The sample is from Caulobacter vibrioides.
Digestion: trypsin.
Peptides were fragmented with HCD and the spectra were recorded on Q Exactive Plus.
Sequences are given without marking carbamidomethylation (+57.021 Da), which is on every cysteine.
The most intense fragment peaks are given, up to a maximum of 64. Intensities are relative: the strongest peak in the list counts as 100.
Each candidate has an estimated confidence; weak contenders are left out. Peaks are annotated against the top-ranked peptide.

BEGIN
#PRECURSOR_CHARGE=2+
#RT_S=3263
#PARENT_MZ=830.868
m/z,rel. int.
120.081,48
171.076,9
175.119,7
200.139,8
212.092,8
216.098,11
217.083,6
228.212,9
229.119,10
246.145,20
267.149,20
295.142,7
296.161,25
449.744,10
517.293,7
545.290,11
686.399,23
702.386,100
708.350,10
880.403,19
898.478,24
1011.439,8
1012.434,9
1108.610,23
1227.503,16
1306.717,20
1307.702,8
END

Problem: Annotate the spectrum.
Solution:
y2	246.145
b2	295.142
b4	545.290
b5	708.350
b7	880.403
b8	1011.439
b10	1227.503
y2-NH3	229.119
a2	267.149
a4	517.293
F immonium	120.081
b8 13C	1012.434

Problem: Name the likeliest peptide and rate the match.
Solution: FFLHYGDMTDSTNL
Reliability: confident

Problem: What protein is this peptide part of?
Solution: GDP-mannose 4,6-dehydratase (gmd, A0A0H3C5Y5), residues 63 to 76.